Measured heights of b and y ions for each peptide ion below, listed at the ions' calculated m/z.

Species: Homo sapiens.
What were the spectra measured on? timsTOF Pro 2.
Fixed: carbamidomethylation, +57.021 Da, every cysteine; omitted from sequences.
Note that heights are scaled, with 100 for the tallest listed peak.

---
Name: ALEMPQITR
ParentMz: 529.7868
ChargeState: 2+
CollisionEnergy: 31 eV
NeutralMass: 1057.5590
mz_values: [389.251,517.309,614.362,670.323,745.403,874.445]
intensity_values: [32,31,100,14,15,43]
ion: ["y_3","y_4","y_5","b_6","y_6","y_7"]

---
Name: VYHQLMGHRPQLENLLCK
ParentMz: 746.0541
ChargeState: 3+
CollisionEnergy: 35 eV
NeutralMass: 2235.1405
mz_values: [307.143,400.198,420.228,528.257,557.800,561.785,641.341,674.341,732.891,776.397,795.404,798.411,852.425,854.953,908.967,918.982,965.509,987.512,1045.525,1114.593]
intensity_values: [93,58,39,86,78,65,24,47,74,20,44,81,66,100,44,72,71,57,58,35]
ion: ["y_2","b_3","y_3","b_4","y_9^2+","b_9^2+","b_5","b_11^2+","y_12^2+","y_6","b_13^2+","y_13^2+","b_14^2+","y_14^2+","b_15^2+","y_15^2+","b_16^2+","y_16^2+","b_17^2+","y_9"]

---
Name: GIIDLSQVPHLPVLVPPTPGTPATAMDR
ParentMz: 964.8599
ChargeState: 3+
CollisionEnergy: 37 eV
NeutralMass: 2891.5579
mz_values: [512.308,656.322,685.396,705.856,741.938,761.361,791.472,826.467,839.998,1016.483,1214.583,1305.191,1311.636,1581.936]
intensity_values: [34,100,39,48,65,23,83,21,31,48,11,38,22,9]
ion: ["b_5","y_13^2+","b_13^2+","y_14^2+","b_14^2+","y_7","b_15^2+","b_8","b_16^2+","y_10","y_12","y_25^2+","y_13","b_15"]